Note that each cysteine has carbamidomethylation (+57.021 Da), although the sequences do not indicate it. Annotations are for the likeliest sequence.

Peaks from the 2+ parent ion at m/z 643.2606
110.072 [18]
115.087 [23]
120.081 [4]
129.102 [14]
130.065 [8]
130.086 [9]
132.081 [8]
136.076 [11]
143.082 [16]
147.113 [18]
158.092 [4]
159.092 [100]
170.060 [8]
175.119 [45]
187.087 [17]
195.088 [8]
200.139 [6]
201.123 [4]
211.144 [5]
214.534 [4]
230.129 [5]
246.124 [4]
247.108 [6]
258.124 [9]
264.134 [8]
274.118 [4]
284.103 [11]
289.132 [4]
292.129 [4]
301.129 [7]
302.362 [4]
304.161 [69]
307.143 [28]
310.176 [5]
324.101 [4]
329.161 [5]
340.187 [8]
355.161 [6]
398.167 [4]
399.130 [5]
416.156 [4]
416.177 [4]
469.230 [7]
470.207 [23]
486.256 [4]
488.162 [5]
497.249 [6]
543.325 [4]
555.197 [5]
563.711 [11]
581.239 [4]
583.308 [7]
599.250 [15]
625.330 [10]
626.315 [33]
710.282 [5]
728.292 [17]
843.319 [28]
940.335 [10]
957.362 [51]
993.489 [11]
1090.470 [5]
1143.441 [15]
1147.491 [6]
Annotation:
- y1 +K, 147.113
- y2 +C, 307.143
- y3 +Y, 470.207
- y4 +E, 599.250
- y5 +E, 728.292
- y6 +D, 843.319
- y7 +N, 957.362
- y8 +W, 1143.441
- b2 +AA, 143.082
- b3 +W, 329.161
- y1-H2O, 129.102
- y1-NH3, 130.086
- y2-H2O, 289.132
- y4-H2O, 581.239
- y5-H2O, 710.282
- y7-NH3, 940.335
- y8-NH3 2+, 563.711
- a2, 115.087
- internal AW-CO, 230.129
- internal AW, 258.124
- internal WN, 301.129
- internal YC, 324.101
- internal WND, 416.156
- internal NDEE, 488.162
- Imm-Y, 136.076
- Imm-W, 159.092
Suggested sequence: AAWNDEEYCK
Estimated confidence: 99%
Modifications: only the fixed ones
Elemental formula: C55H76N14O20S
Monoisotopic mass: 1284.5081 Da
Matched intensity: 54%
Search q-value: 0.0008
Measured neutral mass: 1284.507 Da
Peptide ends: one end was not made by the enzyme

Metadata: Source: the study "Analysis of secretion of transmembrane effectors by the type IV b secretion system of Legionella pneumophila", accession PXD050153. The sample derives from Legionella pneumophila. Digest: trypsin. Measured on Q Exactive (HCD).